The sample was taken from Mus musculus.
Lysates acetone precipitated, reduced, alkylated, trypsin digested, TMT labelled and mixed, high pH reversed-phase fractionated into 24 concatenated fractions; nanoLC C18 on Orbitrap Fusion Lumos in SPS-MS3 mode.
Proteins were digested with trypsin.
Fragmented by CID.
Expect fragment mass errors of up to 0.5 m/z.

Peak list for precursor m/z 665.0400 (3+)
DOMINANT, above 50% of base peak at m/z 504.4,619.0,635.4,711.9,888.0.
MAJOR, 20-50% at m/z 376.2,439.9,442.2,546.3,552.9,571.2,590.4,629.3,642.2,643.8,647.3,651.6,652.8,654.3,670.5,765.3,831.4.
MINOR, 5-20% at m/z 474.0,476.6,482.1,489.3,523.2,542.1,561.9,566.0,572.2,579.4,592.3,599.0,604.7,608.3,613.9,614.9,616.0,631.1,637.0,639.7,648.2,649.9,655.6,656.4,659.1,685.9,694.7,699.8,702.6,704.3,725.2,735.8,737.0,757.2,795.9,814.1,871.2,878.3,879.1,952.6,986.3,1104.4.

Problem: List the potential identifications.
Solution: (+229.16)-LVPLLLEDGGDAPAALEA, probability 99%

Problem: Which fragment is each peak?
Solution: 711.9 (b12²⁺) | 888.0 (b16²⁺) | 619.0 (b10²⁺) | 831.4 (b15²⁺) | 571.2 (y6) | 590.4 (b9²⁺) | 642.2 (y7) | 442.2 (b2) | 871.2 (y10) | 986.3 (y11) | 757.2 (y8) | 795.9 (b14²⁺) | 572.2 (y6+i) | 474.0 (y5) | 952.6 (b17²⁺) | 659.1 (prec-H2O³⁺) | 1104.4 (b8-H2O)

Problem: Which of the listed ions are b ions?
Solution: b2, b9, b10, b12, b14, b15, b16 and b17.